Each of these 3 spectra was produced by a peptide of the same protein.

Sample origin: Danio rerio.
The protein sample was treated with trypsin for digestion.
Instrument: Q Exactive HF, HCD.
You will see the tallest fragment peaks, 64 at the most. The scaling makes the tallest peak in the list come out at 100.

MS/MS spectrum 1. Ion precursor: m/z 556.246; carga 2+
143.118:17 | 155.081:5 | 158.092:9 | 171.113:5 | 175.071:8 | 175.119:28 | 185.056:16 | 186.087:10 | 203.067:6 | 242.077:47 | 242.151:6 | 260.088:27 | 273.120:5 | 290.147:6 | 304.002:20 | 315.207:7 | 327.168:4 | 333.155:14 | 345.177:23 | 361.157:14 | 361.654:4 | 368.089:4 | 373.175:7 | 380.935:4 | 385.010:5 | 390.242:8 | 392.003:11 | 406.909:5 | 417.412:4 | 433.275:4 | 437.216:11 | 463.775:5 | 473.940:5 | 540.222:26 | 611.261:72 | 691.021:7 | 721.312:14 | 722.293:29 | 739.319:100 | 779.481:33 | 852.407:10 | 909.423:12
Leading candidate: DSGIQACFDR
Estimated confidence: secure, 99%
Annotated peaks:
- internal GI-CO, 143.118
- y1-NH3, 158.092
- internal GI, 171.113
- a2, 175.071
- y1, 175.119
- b2-H2O, 185.056
- b2, 203.067
- b3-H2O, 242.077
- internal IQ, 242.151
- b3, 260.088
- y2-NH3, 273.120
- y2, 290.147
- a4, 345.177
- y6-H2O(2+), 361.157
- y6-NH3(2+), 361.654
- b4, 373.175
- y3, 437.216
- y4, 540.222
- y5, 611.261
- y6-H2O, 721.312
- y6-NH3, 722.293
- y6, 739.319
- y7, 852.407
- y8, 909.423

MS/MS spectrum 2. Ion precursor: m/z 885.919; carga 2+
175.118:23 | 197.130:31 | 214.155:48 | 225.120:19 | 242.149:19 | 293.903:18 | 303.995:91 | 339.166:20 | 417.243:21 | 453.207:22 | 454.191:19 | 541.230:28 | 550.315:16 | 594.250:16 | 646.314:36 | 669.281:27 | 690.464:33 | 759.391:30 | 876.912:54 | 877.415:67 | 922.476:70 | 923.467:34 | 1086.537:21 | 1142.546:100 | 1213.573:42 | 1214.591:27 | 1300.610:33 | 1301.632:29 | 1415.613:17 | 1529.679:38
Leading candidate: QLNDSAGYYLNDLER
Estimated confidence: secure, 99%
Annotated peaks:
- y1, 175.118
- a2, 214.155
- b2-NH3, 225.120
- b2, 242.149
- b3-NH3, 339.166
- y3, 417.243
- b4-H2O, 453.207
- b4-NH3, 454.191
- b5-NH3, 541.230
- y5, 646.314
- b7-NH3, 669.281
- y6, 759.391
- prec-H2O(2+), 876.912
- prec-NH3(2+), 877.415
- y9, 1142.546
- y10, 1213.573
- y11, 1300.610
- y13, 1529.679

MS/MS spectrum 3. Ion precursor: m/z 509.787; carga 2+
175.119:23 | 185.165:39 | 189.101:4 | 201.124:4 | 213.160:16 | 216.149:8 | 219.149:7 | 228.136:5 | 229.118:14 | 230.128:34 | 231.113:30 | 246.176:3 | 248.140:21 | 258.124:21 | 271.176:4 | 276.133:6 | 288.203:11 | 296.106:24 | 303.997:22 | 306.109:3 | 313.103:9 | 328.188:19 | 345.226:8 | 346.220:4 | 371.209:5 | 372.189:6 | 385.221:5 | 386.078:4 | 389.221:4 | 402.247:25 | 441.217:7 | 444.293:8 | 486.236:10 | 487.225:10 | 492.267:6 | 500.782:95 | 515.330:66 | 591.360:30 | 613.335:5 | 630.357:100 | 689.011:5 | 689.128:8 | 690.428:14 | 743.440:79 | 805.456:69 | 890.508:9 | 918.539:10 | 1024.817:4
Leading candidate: QFLDLNLR
Estimated confidence: secure, 99%
Annotated peaks:
- y1, 175.119
- internal LD-CO, 201.124
- internal LN, 228.136
- internal LD, 229.118
- a2, 248.140
- b2-H2O, 258.124
- y2-NH3, 271.176
- b2, 276.133
- y2, 288.203
- b3-H2O, 371.209
- b3-NH3, 372.189
- y3-NH3, 385.221
- b3, 389.221
- y3, 402.247
- b4-H2O, 486.236
- b4-NH3, 487.225
- prec-H2O(2+), 500.782
- y4, 515.330
- y5-NH3, 613.335
- y5, 630.357
- y6, 743.440
- y7, 890.508

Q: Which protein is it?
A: Guanine nucleotide-binding protein (G protein), alpha transducing activity polypeptide 1 (gnat1, Q90WX6).

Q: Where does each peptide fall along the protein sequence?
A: DSGIQACFDR (129-138), QLNDSAGYYLNDLER (143-157), QFLDLNLR (302-309).

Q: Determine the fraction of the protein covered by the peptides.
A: Out of 350 residues, 33; that is 9%.